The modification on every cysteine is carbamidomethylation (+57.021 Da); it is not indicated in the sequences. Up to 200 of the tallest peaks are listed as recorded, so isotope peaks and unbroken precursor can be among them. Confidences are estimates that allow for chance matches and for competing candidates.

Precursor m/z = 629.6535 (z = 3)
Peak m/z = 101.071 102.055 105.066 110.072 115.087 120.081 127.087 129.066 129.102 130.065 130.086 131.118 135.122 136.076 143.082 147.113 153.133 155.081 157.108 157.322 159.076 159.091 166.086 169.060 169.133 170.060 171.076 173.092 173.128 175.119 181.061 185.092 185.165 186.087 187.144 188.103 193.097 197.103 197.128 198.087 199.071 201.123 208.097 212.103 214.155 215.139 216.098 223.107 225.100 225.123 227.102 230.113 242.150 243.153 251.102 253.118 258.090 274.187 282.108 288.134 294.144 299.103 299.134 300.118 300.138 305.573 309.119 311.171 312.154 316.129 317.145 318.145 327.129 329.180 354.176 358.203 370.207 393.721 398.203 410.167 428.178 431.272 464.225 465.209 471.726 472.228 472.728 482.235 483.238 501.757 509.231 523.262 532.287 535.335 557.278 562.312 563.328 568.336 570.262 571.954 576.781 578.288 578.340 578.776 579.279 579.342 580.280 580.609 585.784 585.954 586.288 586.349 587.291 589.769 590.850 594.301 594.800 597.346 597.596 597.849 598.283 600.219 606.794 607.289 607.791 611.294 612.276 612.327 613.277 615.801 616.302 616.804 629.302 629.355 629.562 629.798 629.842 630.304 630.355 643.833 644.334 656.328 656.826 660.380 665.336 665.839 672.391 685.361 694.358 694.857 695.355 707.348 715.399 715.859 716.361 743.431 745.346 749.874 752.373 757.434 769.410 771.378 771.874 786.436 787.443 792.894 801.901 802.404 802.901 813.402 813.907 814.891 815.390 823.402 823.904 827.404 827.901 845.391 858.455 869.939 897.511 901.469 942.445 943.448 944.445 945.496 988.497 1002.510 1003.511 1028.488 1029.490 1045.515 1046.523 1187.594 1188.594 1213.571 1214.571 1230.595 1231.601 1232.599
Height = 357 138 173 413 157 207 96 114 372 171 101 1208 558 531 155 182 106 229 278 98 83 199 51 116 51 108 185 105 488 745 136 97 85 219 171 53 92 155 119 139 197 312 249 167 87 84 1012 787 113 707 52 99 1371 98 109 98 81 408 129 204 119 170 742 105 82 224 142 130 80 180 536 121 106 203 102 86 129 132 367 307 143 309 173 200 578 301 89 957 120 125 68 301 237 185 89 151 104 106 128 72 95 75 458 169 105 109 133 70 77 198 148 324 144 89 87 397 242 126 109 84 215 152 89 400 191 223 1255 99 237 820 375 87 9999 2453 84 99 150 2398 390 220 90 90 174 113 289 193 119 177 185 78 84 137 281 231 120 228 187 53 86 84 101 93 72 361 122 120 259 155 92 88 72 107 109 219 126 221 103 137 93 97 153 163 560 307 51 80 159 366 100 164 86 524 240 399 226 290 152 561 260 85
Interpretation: IQSQTVGQGSDAHFR[Deamidated]VR, strong
Calculated mass: 1885.9395 Da
Error: -0.4 ppm
Share of listed intensity explained: 27%
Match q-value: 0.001
Taxon: Mus musculus
Neutral mass: 1885.939 Da
Order taken from the database: I1-Q2, G7-Q8
Annotation:
- y1 +R, 175.119
- y2 +V, 274.187
- y3 +R[Deamidated], 431.272
- y4 +F, 578.340
- y5 +H, 715.399
- y5^2+, 358.203
- y6 +A, 786.436
- y6^2+, 393.721
- y7 +D, 901.469
- y8 +S, 988.497
- y9 +G, 1045.515
- y9^2+, 523.262
- y11 +GQ, 1230.595
- y11^2+, 615.801
- y12^2+ +V, 665.336
- y13^2+ +T, 715.859
- y15^2+ +SQ, 823.402
- b2 +IQ, 242.150
- b3 +S, 329.180
- y1-18, 157.108
- y6-17, 769.410
- y9-17, 1028.488
- y10-18^2+, 578.288
- y10-17^2+, 578.776
- y11-17, 1213.571
- y11-18^2+, 606.794
- y11-17^2+, 607.289
- y12-18^2+, 656.328
- y12-17^2+, 656.826
- y13-17^2+, 707.348
- y14-17^2+, 771.378
- y15-17^2+, 814.891
- b2-17, 225.123
- b3-18, 311.171
- b3-17, 312.154
- a2, 214.155
- int(SQT-18), 299.134
- int(SQT), 317.145
- immonium Q, 101.071
- immonium H, 110.072
- immonium F, 120.081
- b2 isotope, 243.153
- int(SQT-18) isotope, 300.138
- int(SQT) isotope, 318.145
- y10-17^2+ isotope, 579.279
- y4 isotope, 579.342
- y11-17^2+ isotope, 607.791
- y11^2+ isotope, 616.302
- y11^2+ 2nd isotope, 616.804
- y12^2+ isotope, 665.839
- y13^2+ isotope, 716.361
- y14-17^2+ isotope, 771.874
- y6 isotope, 787.443
- y15-17^2+ isotope, 815.390
- y15^2+ isotope, 823.904
- y9-17 isotope, 1029.490
- y9 isotope, 1046.523
- y11-17 isotope, 1214.571
- y11 isotope, 1231.601
- y11 2nd isotope, 1232.599

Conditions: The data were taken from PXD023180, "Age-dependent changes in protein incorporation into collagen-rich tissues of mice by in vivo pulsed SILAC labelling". Sample from Mus musculus. Sample conditions: treatment: pulsed SILAC heavy lysine diet. The proteins had been digested by trypsin. Fragmentation used: HCD.